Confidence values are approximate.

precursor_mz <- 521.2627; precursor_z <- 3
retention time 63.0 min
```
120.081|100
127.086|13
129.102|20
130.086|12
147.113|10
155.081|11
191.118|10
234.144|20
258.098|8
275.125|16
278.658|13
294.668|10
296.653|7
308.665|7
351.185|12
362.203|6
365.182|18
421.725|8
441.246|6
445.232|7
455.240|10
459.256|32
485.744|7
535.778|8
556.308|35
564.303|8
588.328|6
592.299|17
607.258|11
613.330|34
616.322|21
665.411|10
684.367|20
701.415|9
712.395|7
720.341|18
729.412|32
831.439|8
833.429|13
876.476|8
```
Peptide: HHGIFHLLDEESK (almost certain, 99%)
Modifications: none
Molecular formula: C70H104N20O21
Theoretical neutral mass: 1560.7685 Da
Mass error: -1.4 ppm
Explained intensity: 49%
Backbone bonds with an ion: 9 of 12
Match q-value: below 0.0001
Protein's organism: Trichoplusia ni
Observed mass: 1560.766 Da
Residues the ladder does not order: G3-I4
Marked peaks: 120.08 (immonium F), 234.14 (y2), 129.10 (y1-H2O), 365.18 (b6++), 720.34 (y6), 592.30 (b5), 275.13 (b2), 833.43 (y7), 130.09 (y1-NH3), 607.26 (y5), 455.24 (internal HGIF), 147.11 (y1), 564.30 (a5), 535.78 (b9++), 421.73 (b7++), 445.23 (b4), 296.65 (b5++), 485.74 (y8++)

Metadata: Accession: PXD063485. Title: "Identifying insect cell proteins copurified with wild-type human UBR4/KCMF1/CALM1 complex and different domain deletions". This sample is of Trichoplusia ni origin. Sample details: strain: High Five cells; material: purified recombinant human UBR4/KCMF1/CALM1 complex with copurified insect proteins; extract: HisTrap affinity and size-exclusion purification. Peptides were produced with trypsin as the protease. Which instrument and fragmentation? Orbitrap Exploris 480 and HCD.